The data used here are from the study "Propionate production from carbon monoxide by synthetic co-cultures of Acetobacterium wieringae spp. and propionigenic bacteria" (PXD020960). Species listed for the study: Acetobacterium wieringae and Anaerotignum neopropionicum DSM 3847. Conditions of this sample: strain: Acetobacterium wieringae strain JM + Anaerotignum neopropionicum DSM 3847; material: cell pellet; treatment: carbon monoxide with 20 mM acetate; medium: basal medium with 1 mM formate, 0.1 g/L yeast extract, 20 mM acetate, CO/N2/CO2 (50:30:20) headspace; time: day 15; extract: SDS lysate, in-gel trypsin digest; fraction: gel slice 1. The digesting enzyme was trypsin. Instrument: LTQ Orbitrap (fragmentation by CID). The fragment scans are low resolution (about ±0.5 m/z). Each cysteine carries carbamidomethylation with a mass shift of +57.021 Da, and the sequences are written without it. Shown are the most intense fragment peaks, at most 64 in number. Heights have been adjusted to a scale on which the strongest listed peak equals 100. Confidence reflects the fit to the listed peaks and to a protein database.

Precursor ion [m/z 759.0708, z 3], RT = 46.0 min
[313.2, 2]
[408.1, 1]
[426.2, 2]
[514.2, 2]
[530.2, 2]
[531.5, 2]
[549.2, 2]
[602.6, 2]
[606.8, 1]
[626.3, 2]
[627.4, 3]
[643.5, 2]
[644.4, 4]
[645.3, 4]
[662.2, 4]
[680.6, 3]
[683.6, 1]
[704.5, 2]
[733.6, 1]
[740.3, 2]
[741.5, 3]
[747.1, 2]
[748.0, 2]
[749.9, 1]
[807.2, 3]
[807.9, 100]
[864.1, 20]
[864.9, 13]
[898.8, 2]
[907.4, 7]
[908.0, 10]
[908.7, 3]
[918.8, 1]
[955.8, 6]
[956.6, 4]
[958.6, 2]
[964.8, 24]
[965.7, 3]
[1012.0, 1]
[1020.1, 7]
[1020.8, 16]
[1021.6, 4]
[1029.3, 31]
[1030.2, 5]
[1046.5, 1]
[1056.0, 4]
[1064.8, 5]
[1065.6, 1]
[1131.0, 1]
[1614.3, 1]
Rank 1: FAENSIPIEEVESVESIVKR
Confidence: 0.90
Other candidates: n/a
Chemical formula: C100H163N25O35 | Bonds covered: 6 of 19 | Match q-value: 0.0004
Annotation: 644.4 (b6-18), 662.2 (b6), 741.5 (b7-18), 807.9 (y14^2), 864.1 (y15^2), 908.0 (y16^2), 964.8 (y17^2), 1020.1 (y18-18^2), 1029.3 (y18^2), 1064.8 (y19^2)